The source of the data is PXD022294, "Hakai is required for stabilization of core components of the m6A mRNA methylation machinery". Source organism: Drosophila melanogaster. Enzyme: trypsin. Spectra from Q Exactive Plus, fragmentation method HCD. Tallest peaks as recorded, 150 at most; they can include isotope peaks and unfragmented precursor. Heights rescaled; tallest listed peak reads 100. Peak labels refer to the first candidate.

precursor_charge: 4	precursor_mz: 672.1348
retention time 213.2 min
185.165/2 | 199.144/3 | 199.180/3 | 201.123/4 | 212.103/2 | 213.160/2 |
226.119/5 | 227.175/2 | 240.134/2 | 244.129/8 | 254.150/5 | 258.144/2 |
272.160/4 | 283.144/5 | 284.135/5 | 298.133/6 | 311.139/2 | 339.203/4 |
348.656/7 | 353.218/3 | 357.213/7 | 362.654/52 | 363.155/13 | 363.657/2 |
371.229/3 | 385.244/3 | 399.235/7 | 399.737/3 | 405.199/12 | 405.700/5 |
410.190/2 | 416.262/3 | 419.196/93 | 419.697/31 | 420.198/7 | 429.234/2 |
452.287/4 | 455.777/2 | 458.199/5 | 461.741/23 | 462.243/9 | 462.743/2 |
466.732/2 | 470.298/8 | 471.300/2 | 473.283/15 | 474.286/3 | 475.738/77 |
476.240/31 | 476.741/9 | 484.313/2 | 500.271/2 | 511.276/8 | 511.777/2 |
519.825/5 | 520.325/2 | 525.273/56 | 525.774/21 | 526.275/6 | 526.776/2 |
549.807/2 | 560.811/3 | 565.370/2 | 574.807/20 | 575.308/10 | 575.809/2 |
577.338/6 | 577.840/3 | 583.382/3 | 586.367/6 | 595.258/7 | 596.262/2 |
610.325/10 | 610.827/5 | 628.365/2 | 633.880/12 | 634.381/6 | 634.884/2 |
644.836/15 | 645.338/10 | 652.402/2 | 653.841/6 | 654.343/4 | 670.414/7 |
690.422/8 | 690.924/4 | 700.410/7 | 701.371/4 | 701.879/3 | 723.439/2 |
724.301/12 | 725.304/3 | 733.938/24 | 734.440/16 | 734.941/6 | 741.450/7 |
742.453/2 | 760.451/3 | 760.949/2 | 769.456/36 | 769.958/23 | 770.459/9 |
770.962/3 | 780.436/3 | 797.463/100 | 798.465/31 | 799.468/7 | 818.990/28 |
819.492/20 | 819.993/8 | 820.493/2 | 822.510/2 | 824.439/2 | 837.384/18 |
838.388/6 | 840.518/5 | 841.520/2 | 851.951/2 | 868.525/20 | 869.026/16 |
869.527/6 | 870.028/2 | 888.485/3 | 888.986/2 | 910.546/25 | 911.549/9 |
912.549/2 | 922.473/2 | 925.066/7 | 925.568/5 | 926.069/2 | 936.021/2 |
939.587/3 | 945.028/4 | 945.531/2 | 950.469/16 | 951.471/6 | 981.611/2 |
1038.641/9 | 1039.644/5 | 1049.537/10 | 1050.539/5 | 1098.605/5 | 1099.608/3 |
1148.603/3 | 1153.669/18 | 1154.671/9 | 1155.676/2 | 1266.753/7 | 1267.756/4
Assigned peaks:
  416.26 y4+
  473.28 y5+ +G
  586.37 y6+ +L
  700.41 y7+ +N
  797.46 y8+ +P
  399.24 y8++
  910.55 y9+ +L
  455.78 y9++
  1038.64 y10+ +K
  519.83 y10++
  1153.67 y11+ +D
  577.34 y11++
  1266.75 y12+ +I
  633.88 y12++
  690.42 y13++ +L
  733.94 y14++ +S
  769.46 y15++ +A
  818.99 y16++ +V
  868.53 y17++ +V
  925.07 y18++ +I
  981.61 y19++ +L
  458.20 b4+
  595.26 b5+ +H
  298.13 b5++
  724.30 b6+ +E
  362.65 b6++
  837.38 b7+ +L
  419.20 b7++
  950.47 b8+ +I
  475.74 b8++
  1049.54 b9+ +V
  525.27 b9++
  1148.60 b10+ +V
  574.81 b10++
  610.33 b11++ +A
  653.84 b12++ +S
  824.44 b15++ +LID
  888.49 b16++ +K
  945.03 b17++ +L
  780.44 y8-NH3+
  760.45 y15-H2O++
  410.19 b7-H2O++
  466.73 b8-H2O++
  644.84 b12-H2O++
  701.37 b13-H2O++
  936.02 b17-H2O++
  1098.61 b20-NH3++
  922.47 a8+
  185.17 internal IV-CO
  199.14 internal VV
  199.18 internal LI-CO
  201.12 internal SL
  212.10 internal PN
  213.16 internal IV
  227.18 internal LI
  240.13 internal VAS-H2O
  244.13 internal DK
  254.15 internal ASL-H2O
  258.14 internal VAS
  272.16 internal ASL
  357.21 internal IDK
  371.23 internal VASL
  385.24 internal ASLI
  429.23 internal SLID
  470.30 internal LIDK
  363.16 b6++ 13C
  363.66 b6++ 13C2
  399.74 y8++ 13C
  419.70 b7++ 13C
  420.20 b7++ 13C2
  471.30 internal LIDK 13C
  474.29 y5+ 13C
  476.24 b8++ 13C
  476.74 b8++ 13C2
  520.33 y10++ 13C
  525.77 b9++ 13C
  526.28 b9++ 13C2
  526.78 b9++ 13C3
  575.31 b10++ 13C
  575.81 b10++ 13C2
  577.84 y11++ 13C
  596.26 b5+ 13C
  610.83 b11++ 13C
  634.38 y12++ 13C
  634.88 y12++ 13C2
  645.34 b12-H2O++ 13C
  654.34 b12++ 13C
  690.92 y13++ 13C
  725.30 b6+ 13C
  734.44 y14++ 13C
  734.94 y14++ 13C2
  760.95 y15-H2O++ 13C
  769.96 y15++ 13C
  770.46 y15++ 13C2
  770.96 y15++ 13C3
  798.47 y8+ 13C
  799.47 y8+ 13C2
  819.49 y16++ 13C
  819.99 y16++ 13C2
  820.49 y16++ 13C3
  838.39 b7+ 13C
  869.03 y17++ 13C
  869.53 y17++ 13C2
  870.03 y17++ 13C3
  888.99 b16++ 13C
  911.55 y9+ 13C
  912.55 y9+ 13C2
  925.57 y18++ 13C
  926.07 y18++ 13C2
  945.53 b17++ 13C
  951.47 b8+ 13C
  1039.64 y10+ 13C
  1050.54 b9+ 13C
  1154.67 y11+ 13C
  1155.68 y11+ 13C2
  1267.76 y12+ 13C
Best candidate: ARDDHELIVVASLIDKLPNLGGLAR (very high)
Mods: none
Molecular formula: C118H201N35O36
Calculated monoisotopic mass: 2684.4973 Da
Share of listed intensity explained: 89%
Bonds covered: 18 of 24
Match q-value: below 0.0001
From protein: LP02352p (Dmel\CG18596, Q9VD22)
Residues: 980-1004
Organism: Drosophila melanogaster
Neutral mass: 2684.510 Da
Order taken from the database: A1-D4, G22-R25